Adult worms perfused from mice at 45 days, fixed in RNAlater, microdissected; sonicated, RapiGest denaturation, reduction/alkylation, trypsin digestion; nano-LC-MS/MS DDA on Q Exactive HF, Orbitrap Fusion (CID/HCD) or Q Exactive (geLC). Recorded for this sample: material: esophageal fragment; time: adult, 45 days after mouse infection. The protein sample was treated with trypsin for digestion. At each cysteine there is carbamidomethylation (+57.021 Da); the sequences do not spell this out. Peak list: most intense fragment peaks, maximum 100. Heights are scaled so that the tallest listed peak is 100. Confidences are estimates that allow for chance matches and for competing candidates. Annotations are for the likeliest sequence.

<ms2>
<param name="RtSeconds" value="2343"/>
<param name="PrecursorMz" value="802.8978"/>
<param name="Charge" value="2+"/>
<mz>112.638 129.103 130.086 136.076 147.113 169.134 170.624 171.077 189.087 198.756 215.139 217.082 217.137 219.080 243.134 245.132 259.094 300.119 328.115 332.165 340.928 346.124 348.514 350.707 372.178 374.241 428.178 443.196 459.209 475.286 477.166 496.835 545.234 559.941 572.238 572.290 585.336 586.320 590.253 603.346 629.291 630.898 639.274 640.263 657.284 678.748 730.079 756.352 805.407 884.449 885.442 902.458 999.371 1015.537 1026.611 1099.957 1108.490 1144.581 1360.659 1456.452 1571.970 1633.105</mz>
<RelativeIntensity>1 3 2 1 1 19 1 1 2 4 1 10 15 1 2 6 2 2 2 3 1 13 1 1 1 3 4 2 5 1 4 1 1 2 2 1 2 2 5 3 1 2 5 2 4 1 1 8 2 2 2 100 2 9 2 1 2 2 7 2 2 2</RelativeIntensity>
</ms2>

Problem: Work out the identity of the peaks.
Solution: 902.458: y(9), 217.137: a(2), 346.124: internal SEE, 217.082: internal SE, 1015.537: y(10), 1360.659: y(13), 245.132: b(2), 459.209: internal SEEI, 590.253: b(5), 477.166: internal MSEE, 428.178: internal PSDQ, 374.241: y(4), 332.165: b(3), 129.103: y(1)-18, 603.346: y(6), 885.442: y(9)-17, 328.115: internal SEE-18, 259.094: internal EE, 585.336: y(6)-18, 189.087: internal SE-28, 300.119: internal PSD, 586.320: y(6)-17, 243.134: internal EI, 572.238: b(5)-18, 1144.581: y(11), 130.086: y(1)-17, 884.449: y(9)-18, 443.196: b(4)-18, 805.407: y(8), 147.113: y(1), 219.080: internal MS, 372.178: internal EEI, 215.139: internal EI-28, 475.286: y(5)

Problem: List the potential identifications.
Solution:
1. LMSEEIPSDQTGAVK (confidence 0.99)

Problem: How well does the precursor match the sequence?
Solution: The error is +2.9 ppm relative to the theoretical m/z of 802.8954.